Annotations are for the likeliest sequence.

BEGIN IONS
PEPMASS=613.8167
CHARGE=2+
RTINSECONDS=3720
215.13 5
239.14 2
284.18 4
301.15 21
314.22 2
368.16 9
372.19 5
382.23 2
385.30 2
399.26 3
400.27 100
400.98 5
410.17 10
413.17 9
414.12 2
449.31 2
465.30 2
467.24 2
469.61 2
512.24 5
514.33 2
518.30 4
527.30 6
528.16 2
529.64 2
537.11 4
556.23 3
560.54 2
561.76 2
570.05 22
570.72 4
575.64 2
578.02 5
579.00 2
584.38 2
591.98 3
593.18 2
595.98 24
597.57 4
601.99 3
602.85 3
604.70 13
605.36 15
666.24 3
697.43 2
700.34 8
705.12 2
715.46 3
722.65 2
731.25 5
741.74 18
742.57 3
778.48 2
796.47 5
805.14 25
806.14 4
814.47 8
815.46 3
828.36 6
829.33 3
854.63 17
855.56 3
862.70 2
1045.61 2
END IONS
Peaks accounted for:
- y2, 239.14
- y4, 413.17
- y5, 512.24
- y7, 700.34
- y8, 828.36
- b4, 399.26
- b5, 527.30
- b7, 715.46
- b8, 814.47
- b11, 1045.61
- b7-H2O, 697.43
- b8-H2O, 796.47
- parent-H2O(2+), 604.70
- y4 isotope, 414.12
- b5 isotope, 528.16
- b8 isotope, 815.46
- y8 isotope, 829.33
Sequences that fit:
  ISVVQSTVSSGY (almost certain, 99%)
Formula: C53H87N13O20; Theoretical neutral mass: 1225.6190 Da; Mass error: -0.2 ppm; Intensity explained: 18%; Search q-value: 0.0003; Observed mass: 1225.619 Da; Order taken from the database: I1-V4, S6-T7

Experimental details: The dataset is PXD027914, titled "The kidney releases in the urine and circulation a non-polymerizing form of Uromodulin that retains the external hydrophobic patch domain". Biological source: Homo sapiens. Conditions of this sample: method: Orbitrap Fusion Lumos, chymotrypsin digest, CID. Digestion was done with chymotrypsin. Fragmented using CID. The fragment scans are low resolution (about ±0.5 m/z).